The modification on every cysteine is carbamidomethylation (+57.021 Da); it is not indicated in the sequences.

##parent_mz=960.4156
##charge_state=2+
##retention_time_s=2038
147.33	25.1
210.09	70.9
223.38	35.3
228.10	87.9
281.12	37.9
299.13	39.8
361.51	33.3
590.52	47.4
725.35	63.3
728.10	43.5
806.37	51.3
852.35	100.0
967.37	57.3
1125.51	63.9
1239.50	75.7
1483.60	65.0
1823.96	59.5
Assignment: GSTAAEDYSGGRSEDAFVT
Certainty: 0.60
Neutral mass: 1918.817 Da
Peak assignments:
mz,ion
1125.51,y11
1239.50,b13
1483.60,b15
228.10,b3-H2O
299.13,b4-H2O

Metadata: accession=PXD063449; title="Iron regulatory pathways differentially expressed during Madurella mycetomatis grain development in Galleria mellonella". Sample origin: Madurella mycetomatis. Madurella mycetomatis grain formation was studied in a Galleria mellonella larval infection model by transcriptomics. Mycelia grown 7 days in iron-deplete medium, ground in liquid nitrogen, SDS lysis, FASP tryptic digest; 250 ng peptides on Dionex RSLCnano with Q Exactive, 2 h 13 min gradient, Top15 DDA; Proteome Discoverer search. Enzyme: trypsin. Spectra from Q Exactive, fragmentation method HCD.